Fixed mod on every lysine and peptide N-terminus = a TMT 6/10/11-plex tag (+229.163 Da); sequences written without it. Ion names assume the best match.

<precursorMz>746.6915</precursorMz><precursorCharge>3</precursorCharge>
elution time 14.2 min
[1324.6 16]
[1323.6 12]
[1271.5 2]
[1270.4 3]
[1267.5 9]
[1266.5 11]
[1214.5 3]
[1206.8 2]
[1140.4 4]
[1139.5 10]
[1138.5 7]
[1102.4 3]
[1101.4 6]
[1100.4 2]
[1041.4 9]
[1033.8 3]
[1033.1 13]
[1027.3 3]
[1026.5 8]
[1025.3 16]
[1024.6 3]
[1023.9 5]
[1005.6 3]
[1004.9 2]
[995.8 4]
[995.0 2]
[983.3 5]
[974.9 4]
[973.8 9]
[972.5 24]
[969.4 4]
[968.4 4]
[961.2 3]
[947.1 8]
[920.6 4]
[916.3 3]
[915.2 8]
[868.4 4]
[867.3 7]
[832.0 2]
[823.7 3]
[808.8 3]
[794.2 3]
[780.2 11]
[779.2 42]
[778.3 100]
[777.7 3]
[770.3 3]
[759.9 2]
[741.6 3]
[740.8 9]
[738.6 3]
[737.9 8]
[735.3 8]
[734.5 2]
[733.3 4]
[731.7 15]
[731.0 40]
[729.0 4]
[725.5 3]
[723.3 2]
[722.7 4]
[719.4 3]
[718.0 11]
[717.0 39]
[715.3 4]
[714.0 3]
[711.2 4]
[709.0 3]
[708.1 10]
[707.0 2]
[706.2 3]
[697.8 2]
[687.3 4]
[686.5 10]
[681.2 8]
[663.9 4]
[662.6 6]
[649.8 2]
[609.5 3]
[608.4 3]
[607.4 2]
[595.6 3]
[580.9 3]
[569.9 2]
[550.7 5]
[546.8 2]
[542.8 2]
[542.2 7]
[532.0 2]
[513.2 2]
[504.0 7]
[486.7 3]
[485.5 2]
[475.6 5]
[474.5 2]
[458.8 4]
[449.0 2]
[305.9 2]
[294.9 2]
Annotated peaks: y6 (681.2), y7 +P (778.3), y8 +H (915.2), y9 +G (972.5), y9^2+ (486.7), y10 +Q (1100.4), y13^2+ +TGL (686.5), b5 (867.3), b6 +T (968.4), b7 +G (1025.3), b8 +L (1138.5), b9 +Q (1266.5), b10 +G (1323.6), b11^2+ +H (731.0), parent-H2O^3+ (740.8), y7 iso1 (779.2), b5 iso1 (868.4), y8 iso1 (916.3), b7 iso1 (1026.5), b9 iso1 (1267.5)
Rank 1: DTYEETGLQGHPSQFSGR [0.99]
Elemental formula: C93[13C]4H145N26[15N]O34
Monoisotopic mass: 2237.0552 Da
Share of listed intensity explained: 46%
Backbone bonds with an ion: 8 of 17
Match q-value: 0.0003
From protein: Ribonuclease P protein subunit p40 (RPP40, O75818)
Protein's organism: Homo sapiens
Order taken from the database: D1-E5, S13-R18

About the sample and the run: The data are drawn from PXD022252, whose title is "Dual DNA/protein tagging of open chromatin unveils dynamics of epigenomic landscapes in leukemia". Organism: Homo sapiens. Conditions of this sample: material: nuclear lysate; extract: streptavidin enrichment of biotin-tagged chromatin proteins. Digest: trypsin. Acquisition details: instrument LTQ Orbitrap, fragmentation CID. Fragment masses are of low resolution, good to about 0.5 m/z.